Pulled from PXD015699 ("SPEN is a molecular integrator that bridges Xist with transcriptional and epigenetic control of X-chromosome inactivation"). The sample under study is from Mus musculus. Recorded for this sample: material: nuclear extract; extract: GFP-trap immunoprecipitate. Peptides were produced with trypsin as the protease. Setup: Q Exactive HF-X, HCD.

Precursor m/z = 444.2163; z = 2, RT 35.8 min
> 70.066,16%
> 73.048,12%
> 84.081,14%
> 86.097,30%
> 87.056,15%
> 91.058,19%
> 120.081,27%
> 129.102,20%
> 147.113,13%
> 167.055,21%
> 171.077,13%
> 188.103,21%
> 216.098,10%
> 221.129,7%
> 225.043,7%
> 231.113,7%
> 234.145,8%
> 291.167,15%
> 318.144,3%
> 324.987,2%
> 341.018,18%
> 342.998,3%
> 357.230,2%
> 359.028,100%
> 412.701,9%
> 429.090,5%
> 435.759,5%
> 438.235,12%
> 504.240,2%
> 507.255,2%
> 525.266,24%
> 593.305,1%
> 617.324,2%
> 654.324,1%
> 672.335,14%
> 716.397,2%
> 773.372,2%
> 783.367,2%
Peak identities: 147.113 = y1 +K; 234.145 = y2 +S; 291.167 = y3 +G; 438.235 = y4 +F; 525.266 = y5 +S; 672.335 = y6 +F; 216.098 = b2 +NT; 129.102 = y1-18; 507.255 = y5-18; 654.324 = y6-18; 87.056 = a1; 188.103 = a2; 84.081 = immonium K-17; 120.081 = immonium F
Best match: NTFSFGSK
Assignment confidence: confident
Runners-up: none
Chemical formula: C40H58N10O13
Precursor error: -0.5 ppm
Explained intensity: 40%
Bond coverage: 6 of 7
Protein: E3 SUMO-protein ligase RanBP2 (Ranbp2, Q9ERU9)
Position in protein: 1095-1102
Neutral mass: 886.418 Da
Residues the ladder does not order: N1-T2